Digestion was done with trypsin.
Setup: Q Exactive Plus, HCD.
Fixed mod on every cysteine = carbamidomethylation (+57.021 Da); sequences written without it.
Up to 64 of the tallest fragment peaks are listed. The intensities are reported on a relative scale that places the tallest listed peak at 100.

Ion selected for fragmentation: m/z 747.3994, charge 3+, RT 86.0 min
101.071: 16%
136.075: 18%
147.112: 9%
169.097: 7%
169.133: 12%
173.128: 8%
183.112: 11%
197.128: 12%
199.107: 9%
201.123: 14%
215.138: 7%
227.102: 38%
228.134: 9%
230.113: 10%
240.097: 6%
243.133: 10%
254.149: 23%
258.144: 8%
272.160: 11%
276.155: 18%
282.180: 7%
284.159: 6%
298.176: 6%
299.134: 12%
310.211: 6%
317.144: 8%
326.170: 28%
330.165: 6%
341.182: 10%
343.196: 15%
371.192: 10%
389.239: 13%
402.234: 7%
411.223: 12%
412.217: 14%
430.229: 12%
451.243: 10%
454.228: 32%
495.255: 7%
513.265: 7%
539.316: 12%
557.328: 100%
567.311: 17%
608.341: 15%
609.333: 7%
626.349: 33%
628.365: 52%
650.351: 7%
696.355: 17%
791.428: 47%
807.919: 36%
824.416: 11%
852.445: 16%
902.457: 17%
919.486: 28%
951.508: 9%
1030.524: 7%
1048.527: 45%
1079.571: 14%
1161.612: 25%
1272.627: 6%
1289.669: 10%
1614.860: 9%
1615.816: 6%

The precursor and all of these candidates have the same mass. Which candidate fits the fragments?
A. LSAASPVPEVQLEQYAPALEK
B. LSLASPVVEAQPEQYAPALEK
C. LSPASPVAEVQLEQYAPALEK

LSAASPVPEVQLEQYAPALEK, candidate A. Matching the b and y ions to the spectrum gives 19 for A, 9 for B and 15 for C.

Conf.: 99%
Fragment ions:
immonium Q 101.071
immonium Y 136.075
y1 147.112
internal AP 169.097
internal PV-28 169.133
a2 173.128
b2-18 183.112
internal PV 197.128
internal PE-28 199.107
b2 201.123
internal LE-28 215.138
internal PE 227.102
internal VQ 228.134
internal SAA 230.113
internal LE 243.133
b3-18 254.149
y2-18 258.144
b3 272.160
y2 276.155
internal PAL 282.180
internal SPV 284.159
internal SAAS 317.144
internal VPE 326.170
b4 343.196
internal QLE 371.192
y3 389.239
a5 402.234
internal PALE 411.223
b5-18 412.217
b5 430.229
y8-18^2 451.243
internal PEVQ 454.228
y5-18 539.316
y5 557.328
internal PEVQL 567.311
b7-18 608.341
b7 626.349
y6 628.365
internal PVPEVQ 650.351
internal PEVQLE 696.355
y7 791.428
y14^2 807.919
b9 852.445
y8-17 902.457
y8 919.486
b10 951.508
y9-18 1030.524
y9 1048.527
b11 1079.571
y10 1161.612
y11 1289.669